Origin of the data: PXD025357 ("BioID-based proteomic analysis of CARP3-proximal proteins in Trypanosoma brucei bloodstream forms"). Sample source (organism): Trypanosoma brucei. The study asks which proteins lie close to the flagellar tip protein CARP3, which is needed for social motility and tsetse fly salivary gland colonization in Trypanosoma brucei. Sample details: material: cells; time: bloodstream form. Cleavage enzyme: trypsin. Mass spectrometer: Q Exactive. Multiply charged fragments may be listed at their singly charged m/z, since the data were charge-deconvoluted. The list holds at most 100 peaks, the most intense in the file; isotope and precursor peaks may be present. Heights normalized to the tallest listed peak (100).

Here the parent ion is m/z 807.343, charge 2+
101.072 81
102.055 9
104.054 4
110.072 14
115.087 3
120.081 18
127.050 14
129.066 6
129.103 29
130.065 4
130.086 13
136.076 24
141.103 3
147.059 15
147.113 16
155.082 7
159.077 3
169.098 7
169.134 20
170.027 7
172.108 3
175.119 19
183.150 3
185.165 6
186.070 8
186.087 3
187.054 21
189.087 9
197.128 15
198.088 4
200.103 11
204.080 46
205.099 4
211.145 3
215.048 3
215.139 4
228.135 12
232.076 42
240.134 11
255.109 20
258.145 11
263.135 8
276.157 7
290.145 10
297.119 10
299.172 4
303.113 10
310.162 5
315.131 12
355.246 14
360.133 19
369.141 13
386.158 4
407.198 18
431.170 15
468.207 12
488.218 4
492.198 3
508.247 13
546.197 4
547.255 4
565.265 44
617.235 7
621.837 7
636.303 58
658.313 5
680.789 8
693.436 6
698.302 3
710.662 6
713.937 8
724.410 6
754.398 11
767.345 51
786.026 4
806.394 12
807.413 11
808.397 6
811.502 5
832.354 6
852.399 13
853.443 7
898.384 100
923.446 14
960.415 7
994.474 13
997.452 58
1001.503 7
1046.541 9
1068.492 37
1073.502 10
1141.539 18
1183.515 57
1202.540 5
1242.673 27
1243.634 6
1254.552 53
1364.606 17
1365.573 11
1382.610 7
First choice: GC(+71.04)QADAVMMAGTMEK
How sure: likely, 75%
Not ruled out: nothing close
Observed mass: 1612.671 Da
Peak assignments: y8+ = 898.384; Imm-Q = 101.072; y9+ = 997.452; y6+ = 636.303; y11+ = 1183.515; y12+ = 1254.552; y7+ = 767.345; a2+ = 204.080; y5+ = 565.265; b2+ = 232.076; y10+ = 1068.492; y1-H2O+ = 129.103; b3+ = 360.133; y3+ = 407.198; y13-H2O+ = 1364.606; y1+ = 147.113; b4+ = 431.170; y4+ = 508.247; y1-NH3+ = 130.086; int(QAD) = 315.131; y2-H2O+ = 258.145; int(QA) = 200.103; y13-NH3+ = 1365.573; int(C(+71.04)Q) = 303.113; Imm-E = 102.055; y2+ = 276.157; y13+ = 1382.610; b6+ = 617.235; int(AG) = 129.066; b5+ = 546.197; y5-H2O+ = 547.255; Imm-M = 104.054; b7-H2O+ = 698.302; int(QA-CO) = 172.108; int(GT) = 159.077